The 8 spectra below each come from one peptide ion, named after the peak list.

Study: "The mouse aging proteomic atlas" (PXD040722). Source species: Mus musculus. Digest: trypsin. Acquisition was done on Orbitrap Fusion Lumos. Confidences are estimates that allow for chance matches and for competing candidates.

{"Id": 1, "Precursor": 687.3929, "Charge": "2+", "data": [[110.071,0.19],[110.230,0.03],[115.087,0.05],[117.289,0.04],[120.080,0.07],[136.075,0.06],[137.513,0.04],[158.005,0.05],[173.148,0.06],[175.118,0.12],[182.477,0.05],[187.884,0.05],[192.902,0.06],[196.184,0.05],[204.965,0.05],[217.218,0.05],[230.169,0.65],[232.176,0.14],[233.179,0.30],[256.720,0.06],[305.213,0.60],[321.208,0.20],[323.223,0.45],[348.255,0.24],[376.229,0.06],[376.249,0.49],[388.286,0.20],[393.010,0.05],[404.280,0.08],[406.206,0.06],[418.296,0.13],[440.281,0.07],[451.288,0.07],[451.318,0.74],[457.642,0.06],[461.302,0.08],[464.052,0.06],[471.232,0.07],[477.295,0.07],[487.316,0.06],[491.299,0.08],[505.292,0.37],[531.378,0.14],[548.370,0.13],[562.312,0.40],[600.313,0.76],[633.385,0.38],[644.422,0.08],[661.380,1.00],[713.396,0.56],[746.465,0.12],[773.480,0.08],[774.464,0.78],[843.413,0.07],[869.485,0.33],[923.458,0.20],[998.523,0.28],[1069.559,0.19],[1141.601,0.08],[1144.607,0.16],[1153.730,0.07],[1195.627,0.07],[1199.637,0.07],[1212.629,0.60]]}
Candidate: [+304.2071]-AEGVIC[+45.9877]K[+304.2071]
Chance of being right: 0.90
Annotated peaks: 451.32 = y1, 600.31 = y2, 713.40 = y3, 869.49 = y5, 998.52 = y6, 376.25 = b1, 505.29 = b2, 562.31 = b3, 661.38 = b4, 774.46 = b5, 923.46 = b6, 348.26 = a1, 477.30 = a2, 633.39 = a4, 746.47 = a5, 305.21 = cleaved tag

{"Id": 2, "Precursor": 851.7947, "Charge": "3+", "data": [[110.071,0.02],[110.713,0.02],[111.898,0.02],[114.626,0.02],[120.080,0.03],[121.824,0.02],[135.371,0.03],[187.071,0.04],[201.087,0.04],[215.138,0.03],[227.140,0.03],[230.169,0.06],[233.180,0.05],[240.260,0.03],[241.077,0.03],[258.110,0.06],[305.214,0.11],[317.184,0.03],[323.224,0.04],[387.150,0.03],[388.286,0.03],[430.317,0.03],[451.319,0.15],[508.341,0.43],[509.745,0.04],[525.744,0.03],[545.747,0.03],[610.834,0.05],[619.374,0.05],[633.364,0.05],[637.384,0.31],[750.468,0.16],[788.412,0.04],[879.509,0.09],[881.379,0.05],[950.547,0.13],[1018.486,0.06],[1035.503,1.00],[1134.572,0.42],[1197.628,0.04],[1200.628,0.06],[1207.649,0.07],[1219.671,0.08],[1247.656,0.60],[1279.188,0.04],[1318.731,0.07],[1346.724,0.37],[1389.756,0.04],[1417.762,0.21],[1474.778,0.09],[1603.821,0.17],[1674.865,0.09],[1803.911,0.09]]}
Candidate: (+304.21)-GRDSEADVLVAGEAELEGK(+304.21)
Chance of being right: 0.99
Annotated peaks: 451.32 = y1, 508.34 = y2, 637.38 = y3, 750.47 = y4, 879.51 = y5, 950.55 = y6, 1207.65 = y9, 633.36 = b3, 317.18 = b3²⁺, 1035.50 = b7, 1134.57 = b8, 1247.66 = b9, 1346.72 = b10, 1417.76 = b11, 1474.78 = b12, 1603.82 = b13, 1674.87 = b14, 1803.91 = b15, 619.37 = y3-H2O, 509.75 = b7-NH3²⁺, 1318.73 = a10, 187.07 = AD internal, 201.09 = EA internal, 258.11 = AGE internal, 387.15 = GEAE internal, 305.21 = cleaved tag

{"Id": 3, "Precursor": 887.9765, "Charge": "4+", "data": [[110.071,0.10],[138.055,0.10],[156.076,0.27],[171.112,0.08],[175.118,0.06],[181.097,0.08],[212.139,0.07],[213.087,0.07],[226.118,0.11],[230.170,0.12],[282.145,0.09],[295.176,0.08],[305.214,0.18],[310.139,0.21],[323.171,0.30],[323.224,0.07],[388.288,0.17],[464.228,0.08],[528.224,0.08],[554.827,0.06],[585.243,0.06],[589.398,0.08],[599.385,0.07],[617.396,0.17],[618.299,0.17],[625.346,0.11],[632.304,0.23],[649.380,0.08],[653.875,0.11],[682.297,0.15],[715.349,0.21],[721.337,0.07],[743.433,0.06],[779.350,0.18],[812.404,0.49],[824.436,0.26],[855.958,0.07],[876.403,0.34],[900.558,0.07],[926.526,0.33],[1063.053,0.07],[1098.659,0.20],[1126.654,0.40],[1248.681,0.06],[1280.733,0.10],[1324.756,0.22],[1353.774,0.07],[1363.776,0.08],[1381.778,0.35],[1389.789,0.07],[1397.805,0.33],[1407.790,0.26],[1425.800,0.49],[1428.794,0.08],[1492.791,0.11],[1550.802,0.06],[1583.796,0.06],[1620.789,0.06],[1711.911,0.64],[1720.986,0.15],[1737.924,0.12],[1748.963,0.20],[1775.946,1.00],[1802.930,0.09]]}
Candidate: (+304.21)-RPTTPAPTPTTPPQPPDPSK(+304.21)PPPGPM(+15.99)QH
Chance of being right: 0.90
Annotated peaks: 156.08 = y1, 528.22 = y4, 585.24 = y5, 682.30 = y6, 779.35 = y7, 876.40 = y8, 1492.79 = y11, 1126.65 = b8, 1324.76 = b10, 1425.80 = b11, 464.23 = y4-CH4SO, 618.30 = y6-CH4SO, 715.35 = y7-CH4SO, 812.40 = y8-CH4SO, 1428.79 = y11-CH4SO, 1737.92 = y14-CH4SO, 743.43 = b4-NH3, 554.83 = b8-H2O²⁺, 653.88 = b10-H2O²⁺, 1407.79 = b11-H2O, 1098.66 = a8, 1397.81 = a11, 310.14 = PPD internal, 323.17 = PPQ internal, 599.39 = PSK(+304.21)-H2O internal, 617.40 = PSK(+304.21) internal, 632.30 = PPQPPD internal, 926.53 = PPDPSK(+304.21) internal, 110.07 = imm H, 305.21 = cleaved tag

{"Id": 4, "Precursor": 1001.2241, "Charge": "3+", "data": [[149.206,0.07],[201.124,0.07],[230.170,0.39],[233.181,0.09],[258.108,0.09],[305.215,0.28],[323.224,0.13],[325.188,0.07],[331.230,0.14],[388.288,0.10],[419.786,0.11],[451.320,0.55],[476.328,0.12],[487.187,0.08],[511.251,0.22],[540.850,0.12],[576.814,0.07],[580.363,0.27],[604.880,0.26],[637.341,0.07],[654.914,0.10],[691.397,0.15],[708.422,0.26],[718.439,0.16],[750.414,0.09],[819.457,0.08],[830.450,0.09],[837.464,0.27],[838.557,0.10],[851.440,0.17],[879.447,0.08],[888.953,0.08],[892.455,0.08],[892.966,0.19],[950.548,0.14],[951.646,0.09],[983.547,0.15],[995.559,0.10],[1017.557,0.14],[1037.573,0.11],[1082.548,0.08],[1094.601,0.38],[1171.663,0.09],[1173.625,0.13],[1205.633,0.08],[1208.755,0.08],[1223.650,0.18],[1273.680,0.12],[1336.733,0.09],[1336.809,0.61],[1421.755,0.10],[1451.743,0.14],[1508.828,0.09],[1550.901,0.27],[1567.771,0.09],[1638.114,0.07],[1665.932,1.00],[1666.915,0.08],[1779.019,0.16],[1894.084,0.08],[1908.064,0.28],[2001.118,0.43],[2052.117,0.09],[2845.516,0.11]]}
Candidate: (+304.21)-TK(+304.21)LEQQVDDLEGSLEQEK(+304.21)
Chance of being right: 0.99
Annotated peaks: 451.32 = y1, 580.36 = y2, 708.42 = y3, 837.46 = y4, 950.55 = y5, 1037.57 = y6, 1094.60 = y7, 1223.65 = y8, 1336.73 = y9, 1451.74 = y10, 1082.55 = y16²⁺, 838.56 = b2, 419.79 = b2²⁺, 951.65 = b3, 476.33 = b3²⁺, 540.85 = b4²⁺, 1208.76 = b5, 604.88 = b5²⁺, 1336.81 = b6, 718.44 = b7²⁺, 1550.90 = b8, 1665.93 = b9, 1779.02 = b10, 1908.06 = b11, 2052.12 = b13, 691.40 = y3-NH3, 819.46 = y4-H2O, 1205.63 = y8-H2O, 888.95 = y13-NH3²⁺, 1017.56 = b13-H2O²⁺, 995.56 = parent-NH3³⁺, 201.12 = SL internal, 258.11 = EQ internal, 305.22 = cleaved tag

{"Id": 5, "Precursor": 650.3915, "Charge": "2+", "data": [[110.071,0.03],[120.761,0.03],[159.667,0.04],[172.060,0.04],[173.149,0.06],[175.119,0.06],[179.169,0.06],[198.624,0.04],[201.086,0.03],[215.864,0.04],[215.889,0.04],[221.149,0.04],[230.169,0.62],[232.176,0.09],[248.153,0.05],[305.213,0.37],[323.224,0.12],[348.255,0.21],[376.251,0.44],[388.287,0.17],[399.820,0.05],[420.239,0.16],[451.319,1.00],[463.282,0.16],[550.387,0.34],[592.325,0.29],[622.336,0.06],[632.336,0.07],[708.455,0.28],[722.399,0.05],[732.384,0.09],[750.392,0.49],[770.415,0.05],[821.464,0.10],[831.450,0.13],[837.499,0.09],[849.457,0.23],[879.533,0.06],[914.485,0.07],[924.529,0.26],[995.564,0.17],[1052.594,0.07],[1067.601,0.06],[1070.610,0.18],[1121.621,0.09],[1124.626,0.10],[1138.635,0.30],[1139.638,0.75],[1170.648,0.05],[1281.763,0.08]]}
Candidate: (+304.21)-ASEGTVK(+304.21)
Chance of being right: 0.95
Annotated peaks: 451.32 = y1, 550.39 = y2, 708.46 = y4, 837.50 = y5, 924.53 = y6, 376.25 = b1, 463.28 = b2, 592.33 = b3, 750.39 = b5, 849.46 = b6, 732.38 = b5-H2O, 831.45 = b6-H2O, 348.26 = a1, 722.40 = a5, 821.46 = a6, 305.21 = cleaved tag

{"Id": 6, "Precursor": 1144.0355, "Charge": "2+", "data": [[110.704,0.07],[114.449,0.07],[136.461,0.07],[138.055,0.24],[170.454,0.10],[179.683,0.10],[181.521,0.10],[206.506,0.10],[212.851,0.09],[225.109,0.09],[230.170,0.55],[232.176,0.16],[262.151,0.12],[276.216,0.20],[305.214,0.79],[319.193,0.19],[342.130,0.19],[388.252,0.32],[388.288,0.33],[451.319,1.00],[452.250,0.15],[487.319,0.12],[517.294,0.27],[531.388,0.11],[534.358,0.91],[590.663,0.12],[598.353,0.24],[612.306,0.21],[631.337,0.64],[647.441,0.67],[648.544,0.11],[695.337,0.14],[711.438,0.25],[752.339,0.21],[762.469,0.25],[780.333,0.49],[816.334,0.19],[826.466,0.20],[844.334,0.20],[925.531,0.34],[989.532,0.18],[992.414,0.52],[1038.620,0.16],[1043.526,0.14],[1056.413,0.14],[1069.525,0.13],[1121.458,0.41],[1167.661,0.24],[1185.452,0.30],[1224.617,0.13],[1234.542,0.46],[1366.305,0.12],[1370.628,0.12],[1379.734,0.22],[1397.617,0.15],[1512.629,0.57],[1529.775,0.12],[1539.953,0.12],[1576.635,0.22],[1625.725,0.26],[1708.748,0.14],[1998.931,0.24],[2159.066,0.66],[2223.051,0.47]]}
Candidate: [+304.2071]-M[+15.9949]ENC[+45.9877]PDELYDIM[+15.9949]K[+304.2071]
Chance of being right: 0.90
Annotated peaks: 451.32 = y1, 598.35 = y2, 711.44 = y3, 826.47 = y4, 989.53 = y5, 452.25 = b1, 695.34 = b3, 844.33 = b4, 1056.41 = b6, 1185.45 = b7, 1576.64 = b10, 534.36 = y2-CH4SO, 647.44 = y3-CH4SO, 762.47 = y4-CH4SO, 925.53 = y5-CH4SO, 1038.62 = y6-CH4SO, 1167.66 = y7-CH4SO, 1379.73 = y9-CH4SO, 517.29 = b2-CH4SO, 631.34 = b3-CH4SO, 780.33 = b4-CH4SO, 992.41 = b6-CH4SO, 1121.46 = b7-CH4SO, 1234.54 = b8-CH4SO, 1512.63 = b10-CH4SO, 816.33 = a4, 305.21 = cleaved tag

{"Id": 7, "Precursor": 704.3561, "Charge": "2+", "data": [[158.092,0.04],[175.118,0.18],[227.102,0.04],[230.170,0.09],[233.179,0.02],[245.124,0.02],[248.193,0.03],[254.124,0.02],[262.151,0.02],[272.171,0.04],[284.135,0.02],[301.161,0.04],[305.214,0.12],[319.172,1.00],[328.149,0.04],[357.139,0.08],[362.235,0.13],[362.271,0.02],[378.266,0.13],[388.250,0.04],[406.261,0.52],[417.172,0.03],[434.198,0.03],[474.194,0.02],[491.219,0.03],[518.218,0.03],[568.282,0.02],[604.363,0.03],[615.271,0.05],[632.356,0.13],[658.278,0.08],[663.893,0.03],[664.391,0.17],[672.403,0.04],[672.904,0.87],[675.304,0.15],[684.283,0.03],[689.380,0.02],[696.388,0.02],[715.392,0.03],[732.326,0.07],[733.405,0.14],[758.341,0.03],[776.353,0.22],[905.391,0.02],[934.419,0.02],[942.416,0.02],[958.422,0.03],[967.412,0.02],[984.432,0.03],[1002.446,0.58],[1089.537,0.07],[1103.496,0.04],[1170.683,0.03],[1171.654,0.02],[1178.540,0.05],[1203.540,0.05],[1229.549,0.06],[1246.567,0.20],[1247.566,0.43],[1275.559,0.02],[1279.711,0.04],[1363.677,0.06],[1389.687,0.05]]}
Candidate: (+304.21)-TPETPSGDGSR
Chance of being right: 0.99
Annotated peaks: 175.12 = y1, 262.15 = y2, 319.17 = y3, 434.20 = y4, 491.22 = y5, 675.30 = y7, 776.35 = y8, 905.39 = y9, 1002.45 = y10, 406.26 = b1, 632.36 = b3, 733.41 = b4, 1089.54 = b8, 158.09 = y1-NH3, 245.12 = y2-NH3, 301.16 = y3-H2O, 417.17 = y4-NH3, 474.19 = y5-NH3, 658.28 = y7-NH3, 758.34 = y8-H2O, 984.43 = y10-H2O, 715.39 = b4-H2O, 378.27 = a1, 604.36 = a3, 227.10 = PE internal, 328.15 = PET internal, 357.14 = PSGD internal, 305.21 = cleaved tag

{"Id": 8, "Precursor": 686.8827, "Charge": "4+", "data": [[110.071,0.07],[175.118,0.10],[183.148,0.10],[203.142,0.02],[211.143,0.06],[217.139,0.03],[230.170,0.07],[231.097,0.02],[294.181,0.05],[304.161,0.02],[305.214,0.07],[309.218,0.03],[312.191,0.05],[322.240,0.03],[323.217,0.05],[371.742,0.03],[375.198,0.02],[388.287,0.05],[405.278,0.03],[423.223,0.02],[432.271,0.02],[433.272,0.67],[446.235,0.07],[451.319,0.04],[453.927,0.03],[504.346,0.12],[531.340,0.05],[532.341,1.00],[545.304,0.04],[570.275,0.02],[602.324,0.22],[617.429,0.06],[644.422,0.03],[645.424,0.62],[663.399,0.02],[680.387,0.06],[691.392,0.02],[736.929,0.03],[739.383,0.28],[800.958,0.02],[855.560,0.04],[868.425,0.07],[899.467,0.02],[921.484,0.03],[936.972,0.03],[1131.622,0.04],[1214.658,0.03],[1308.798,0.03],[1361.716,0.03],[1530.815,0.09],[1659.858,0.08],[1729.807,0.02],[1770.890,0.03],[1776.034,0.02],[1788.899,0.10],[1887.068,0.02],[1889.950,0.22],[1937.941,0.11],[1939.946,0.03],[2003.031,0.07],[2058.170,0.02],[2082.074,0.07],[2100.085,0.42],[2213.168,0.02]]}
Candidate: (+304.21)-QVIPLTEEEK(+304.21)TEHGVAAER
Chance of being right: 0.99
Annotated peaks: 175.12 = y1, 304.16 = y2, 375.20 = y3, 446.24 = y4, 545.30 = y5, 602.32 = y6, 739.38 = y7, 868.43 = y8, 1530.82 = y11, 1659.86 = y12, 1788.90 = y13, 1889.95 = y14, 2003.03 = y15, 2100.09 = y16, 2213.17 = y17, 433.27 = b1, 532.34 = b2, 645.42 = b3, 855.56 = b5, 1776.03 = b10, 1770.89 = y13-H2O, 936.97 = y14-NH3²⁺, 2082.07 = y16-H2O, 405.28 = a1, 504.35 = a2, 617.43 = a3, 183.15 = IP-CO internal, 211.14 = IP internal, 231.10 = TE internal, 294.18 = PLT-H2O internal, 312.19 = PLT internal, 570.28 = PLTEE internal, 663.40 = EK(+304.21)T internal, 691.39 = EEK(+304.21) internal, 110.07 = imm H, 305.21 = cleaved tag